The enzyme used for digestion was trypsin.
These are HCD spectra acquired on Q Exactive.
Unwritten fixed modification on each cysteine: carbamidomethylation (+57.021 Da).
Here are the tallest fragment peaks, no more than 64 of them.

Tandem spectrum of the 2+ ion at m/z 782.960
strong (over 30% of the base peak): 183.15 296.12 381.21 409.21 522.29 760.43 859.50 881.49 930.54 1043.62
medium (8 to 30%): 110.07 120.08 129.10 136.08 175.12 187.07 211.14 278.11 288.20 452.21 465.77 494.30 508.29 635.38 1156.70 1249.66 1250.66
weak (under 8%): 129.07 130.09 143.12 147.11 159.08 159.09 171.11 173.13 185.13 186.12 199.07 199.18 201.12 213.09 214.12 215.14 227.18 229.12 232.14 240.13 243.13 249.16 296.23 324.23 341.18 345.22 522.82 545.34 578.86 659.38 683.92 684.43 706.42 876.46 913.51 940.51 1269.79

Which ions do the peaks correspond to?
175.12  y1 +R
288.20  y2 +L
545.34  y4 +KE
659.38  y5 +N
760.43  y6 +T
859.50  y7 +V
930.54  y8 +A
465.77  y8^2
1043.62  y9 +I
1156.70  y10 +I
578.86  y10^2
1269.79  y11 +I
683.92  y12^2 +P
199.07  b2 +(-17.03)-QS
296.12  b3 +P
409.21  b4 +I
522.29  b5 +I
635.38  b6 +I
706.42  b7 +A
913.51  y8-NH3
278.11  b3-H2O
381.21  a4
494.30  a5
143.12  internal-AV-CO
171.11  internal-AV
173.13  internal-VT-CO
183.15  internal-PI-CO
185.13  internal-IA
199.18  internal-II-CO
201.12  internal-VT
211.14  internal-PI
215.14  internal-EL-CO
227.18  internal-II
243.13  internal-EL
324.23  internal-PII
684.43  y12^2 iso1

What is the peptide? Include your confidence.
#1 (-17.03)-QSPIIIAVTNKELR: very high

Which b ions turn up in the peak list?
b2, b3, b4, b5, b6 and b7.